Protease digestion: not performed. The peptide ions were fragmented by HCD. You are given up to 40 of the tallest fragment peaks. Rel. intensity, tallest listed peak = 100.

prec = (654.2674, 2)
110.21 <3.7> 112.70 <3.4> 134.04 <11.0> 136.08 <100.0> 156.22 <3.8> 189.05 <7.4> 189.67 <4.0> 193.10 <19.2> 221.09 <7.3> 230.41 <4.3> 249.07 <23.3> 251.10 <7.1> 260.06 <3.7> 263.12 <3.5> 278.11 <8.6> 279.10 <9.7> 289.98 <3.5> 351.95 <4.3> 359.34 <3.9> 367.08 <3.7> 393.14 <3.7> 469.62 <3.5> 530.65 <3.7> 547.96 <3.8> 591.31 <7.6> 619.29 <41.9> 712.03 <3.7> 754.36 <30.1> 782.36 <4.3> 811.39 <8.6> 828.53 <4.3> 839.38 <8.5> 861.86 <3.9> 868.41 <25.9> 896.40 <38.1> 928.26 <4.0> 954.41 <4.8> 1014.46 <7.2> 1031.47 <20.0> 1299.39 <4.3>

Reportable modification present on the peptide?
The answer is no.

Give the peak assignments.
134.04 = y1, 136.08 = imm Y, 193.10 = internal YG-CO, 221.09 = internal YG, 249.07 = y2, 251.10 = internal YD-CO, 278.11 = internal YGG, 279.10 = internal YD, 393.14 = internal GGYD, 619.29 = b7, 754.36 = a8, 782.36 = b8, 811.39 = a9, 839.38 = b9, 868.41 = a10, 896.40 = b10

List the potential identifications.
RGAYGGGYGGYDD [0.99]

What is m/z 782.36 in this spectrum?
Identity of m/z 782.36: b8 - the first 8 residues (RGAYGGGY), charge 1+.